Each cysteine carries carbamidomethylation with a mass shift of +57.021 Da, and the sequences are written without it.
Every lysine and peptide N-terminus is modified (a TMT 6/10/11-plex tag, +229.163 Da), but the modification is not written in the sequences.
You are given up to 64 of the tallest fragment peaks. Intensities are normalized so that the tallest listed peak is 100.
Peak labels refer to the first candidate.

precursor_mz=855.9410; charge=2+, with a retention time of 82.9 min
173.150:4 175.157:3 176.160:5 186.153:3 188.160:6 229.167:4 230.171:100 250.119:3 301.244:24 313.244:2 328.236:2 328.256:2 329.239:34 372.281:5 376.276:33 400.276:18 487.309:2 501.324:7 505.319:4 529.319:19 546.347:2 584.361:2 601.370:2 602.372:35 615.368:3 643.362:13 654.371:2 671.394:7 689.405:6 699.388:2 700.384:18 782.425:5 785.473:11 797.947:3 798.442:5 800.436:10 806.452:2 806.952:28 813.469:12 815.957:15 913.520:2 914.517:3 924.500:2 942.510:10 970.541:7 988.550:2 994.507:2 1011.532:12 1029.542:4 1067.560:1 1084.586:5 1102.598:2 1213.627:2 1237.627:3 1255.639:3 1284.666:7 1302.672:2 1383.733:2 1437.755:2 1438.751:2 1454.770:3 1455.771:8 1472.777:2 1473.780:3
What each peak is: {"230.171": "tag ion", "301.244": "a1", "329.239": "b1", "372.281": "a2", "376.276": "y1", "400.276": "b2", "487.309": "y2-H2O", "501.324": "a3", "505.319": "y2", "529.319": "b3", "584.361": "y3-H2O", "602.372": "y3", "615.368": "a4", "643.362": "b4", "671.394": "y4-H3PO4", "700.384": "b5", "785.473": "a6", "800.436": "y5-H3PO4", "806.952": "parent-H3PO4 2+", "813.469": "b6", "913.520": "y6-H3PO4", "914.517": "a7", "924.500": "b7-H2O", "942.510": "b7", "970.541": "y7-H3PO4", "1011.532": "b8-H3PO4", "1084.586": "y8-H3PO4", "1213.627": "y9-H3PO4", "1237.627": "b10-H3PO4", "1284.666": "y10-H3PO4"}
Best hit: VAENGLES[Phospho]PEK, probability 99%
Modified residues: phosphorylation on S8 | Elemental formula: C65[13C]8H122N15[15N]2O27P | Calculated mass: 1709.8643 Da | Precursor error: +1.9 ppm | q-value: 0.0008 | Precursor neutral mass: 1709.867 Da

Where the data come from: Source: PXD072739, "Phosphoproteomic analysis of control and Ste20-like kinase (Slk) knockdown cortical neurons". The analysed material came from Mus musculus. Recorded for this sample: material: cultured cortical neurons; time: 14-15 days in vitro; medium: Basal Medium Eagle with B-27, FBS, glucose, L-glutamine; extract: phosphopeptide enrichment; mixed conditions: control vector (channels 126-128C) and Slk knockdown shRNA (channels 129N-131). The digest was prepared with trypsin. Measured on Q Exactive (HCD).